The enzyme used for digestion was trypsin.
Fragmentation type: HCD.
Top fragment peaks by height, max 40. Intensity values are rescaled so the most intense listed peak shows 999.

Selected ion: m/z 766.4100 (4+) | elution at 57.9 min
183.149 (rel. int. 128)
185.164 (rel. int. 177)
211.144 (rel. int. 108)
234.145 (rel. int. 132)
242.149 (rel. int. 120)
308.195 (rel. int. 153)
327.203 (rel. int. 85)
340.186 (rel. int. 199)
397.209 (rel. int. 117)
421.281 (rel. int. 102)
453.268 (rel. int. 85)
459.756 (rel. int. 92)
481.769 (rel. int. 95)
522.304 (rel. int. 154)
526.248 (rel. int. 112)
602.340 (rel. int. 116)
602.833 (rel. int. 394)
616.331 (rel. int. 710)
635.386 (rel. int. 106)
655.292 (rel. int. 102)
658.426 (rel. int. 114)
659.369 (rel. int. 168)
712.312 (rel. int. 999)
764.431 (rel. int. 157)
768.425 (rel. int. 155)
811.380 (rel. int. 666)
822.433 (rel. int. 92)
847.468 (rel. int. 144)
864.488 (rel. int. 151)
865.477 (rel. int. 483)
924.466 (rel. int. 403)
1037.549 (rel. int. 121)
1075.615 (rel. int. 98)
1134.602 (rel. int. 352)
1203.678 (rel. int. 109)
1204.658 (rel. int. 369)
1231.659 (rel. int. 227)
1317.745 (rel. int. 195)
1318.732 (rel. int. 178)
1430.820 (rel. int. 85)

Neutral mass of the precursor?
Using (m/z − 1.00728) × 4, the mass is 3061.611 Da.

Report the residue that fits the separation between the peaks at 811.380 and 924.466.
It works out to 113.086, which fits leucine or isoleucine (L/I) (residue mass 113.084).

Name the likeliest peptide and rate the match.
ALSHILQ[Deamidated]TPIEIIQADSPPIIVGEEYSK (99%)

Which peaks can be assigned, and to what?
int(PI-CO) = 183.15, int(PI) = 211.14, y2+ = 234.15, int(IQ) = 242.15, int(PPI) = 308.20, int(PIE) = 340.19, y3+ = 397.21, int(PPII) = 421.28, int(PIEI) = 453.27, b9++ = 481.77, b5+ = 522.30, y4+ = 526.25, b11++ = 602.83, y11++ = 616.33, b6+ = 635.39, y5+ = 655.29, b12++ = 659.37, y6+ = 712.31, b7+ = 764.43, y7+ = 811.38, b8-H2O+ = 847.47, b8+ = 865.48, y8+ = 924.47, y9+ = 1037.55, b10+ = 1075.62, y10+ = 1134.60, b11+ = 1204.66, y11+ = 1231.66, b12+ = 1317.75, b13+ = 1430.82